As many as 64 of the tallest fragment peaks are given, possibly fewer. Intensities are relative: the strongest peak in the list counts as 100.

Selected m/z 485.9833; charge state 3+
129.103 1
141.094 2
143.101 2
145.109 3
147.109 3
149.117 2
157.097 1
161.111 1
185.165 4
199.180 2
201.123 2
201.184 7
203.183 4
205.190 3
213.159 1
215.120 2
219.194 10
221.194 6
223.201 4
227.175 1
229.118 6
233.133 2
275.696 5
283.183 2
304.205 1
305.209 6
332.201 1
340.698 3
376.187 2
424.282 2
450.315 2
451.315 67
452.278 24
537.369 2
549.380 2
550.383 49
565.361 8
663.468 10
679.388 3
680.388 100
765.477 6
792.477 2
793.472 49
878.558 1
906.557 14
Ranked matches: {"[+304.2054]-FLDLLVK[+304.2054]": "firm"}
Modified residues: an iTRAQ 8-plex tag on the N-terminus and an iTRAQ 8-plex tag on K7; Calculated monoisotopic mass: 1454.9322 Da; Precursor error: -2.8 ppm; Taxon: Phaeodactylum tricornutum; Observed mass: 1454.928 Da; Order taken from the database: none
Labelled peaks: internal-LV-CO 185.165; internal-LL-CO 199.180; internal-LD-CO 201.123; internal-LV 213.159; internal-LL 227.175; internal-LD 229.118; y2++ 275.696; intact tag 305.209; a1+ 424.282; y1+ 451.315; b1+ 452.278; a2+ 537.369; y2+ 550.383; b2+ 565.361; y3+ 663.468; b3+ 680.388; a4+ 765.477; b4+ 793.472; a5+ 878.558; b5+ 906.557

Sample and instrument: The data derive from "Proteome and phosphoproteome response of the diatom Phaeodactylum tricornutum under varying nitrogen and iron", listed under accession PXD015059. The biological source of the sample is Phaeodactylum tricornutum. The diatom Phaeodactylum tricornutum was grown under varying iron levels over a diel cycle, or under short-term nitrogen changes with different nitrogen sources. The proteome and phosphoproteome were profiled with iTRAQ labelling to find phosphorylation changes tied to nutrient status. Sample details: material: cells. Cleaved with trypsin. For these measurements the instrument was LTQ Orbitrap Velos.